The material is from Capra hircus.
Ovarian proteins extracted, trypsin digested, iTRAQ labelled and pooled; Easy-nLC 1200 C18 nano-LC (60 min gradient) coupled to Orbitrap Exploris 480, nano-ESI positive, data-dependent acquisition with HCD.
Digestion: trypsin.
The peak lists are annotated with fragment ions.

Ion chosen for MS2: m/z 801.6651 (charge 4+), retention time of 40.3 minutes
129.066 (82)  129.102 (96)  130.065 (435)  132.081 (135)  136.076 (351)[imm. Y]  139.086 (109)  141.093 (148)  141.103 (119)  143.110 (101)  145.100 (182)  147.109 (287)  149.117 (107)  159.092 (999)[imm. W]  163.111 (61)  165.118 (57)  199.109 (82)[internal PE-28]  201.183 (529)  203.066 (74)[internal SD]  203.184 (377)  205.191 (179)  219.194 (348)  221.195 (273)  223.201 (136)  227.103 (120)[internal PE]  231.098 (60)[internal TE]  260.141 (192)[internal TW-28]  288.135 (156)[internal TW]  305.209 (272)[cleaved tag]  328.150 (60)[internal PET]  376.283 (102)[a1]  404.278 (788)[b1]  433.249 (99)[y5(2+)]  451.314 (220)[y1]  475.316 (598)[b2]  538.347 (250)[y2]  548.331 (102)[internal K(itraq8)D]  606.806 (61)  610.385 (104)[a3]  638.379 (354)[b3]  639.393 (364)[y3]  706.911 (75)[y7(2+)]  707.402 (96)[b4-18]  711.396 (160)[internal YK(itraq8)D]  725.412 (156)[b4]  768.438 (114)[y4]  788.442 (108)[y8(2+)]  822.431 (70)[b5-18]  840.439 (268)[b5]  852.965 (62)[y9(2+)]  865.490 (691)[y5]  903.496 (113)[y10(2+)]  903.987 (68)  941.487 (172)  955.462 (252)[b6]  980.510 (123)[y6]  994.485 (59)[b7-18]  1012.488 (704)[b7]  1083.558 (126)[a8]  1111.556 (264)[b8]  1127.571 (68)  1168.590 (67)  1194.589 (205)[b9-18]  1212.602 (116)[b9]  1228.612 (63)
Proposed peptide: (itraq8)-VAYSDDGVTWTEYK(itraq8)DPETSK(itraq8)
Est. probability: 99%
Modified residues: an iTRAQ 8-plex tag on the N-terminus, an iTRAQ 8-plex tag on K14 and an iTRAQ 8-plex tag on K20 | Precursor mass error: -3.9 ppm | Matched intensity: 68% | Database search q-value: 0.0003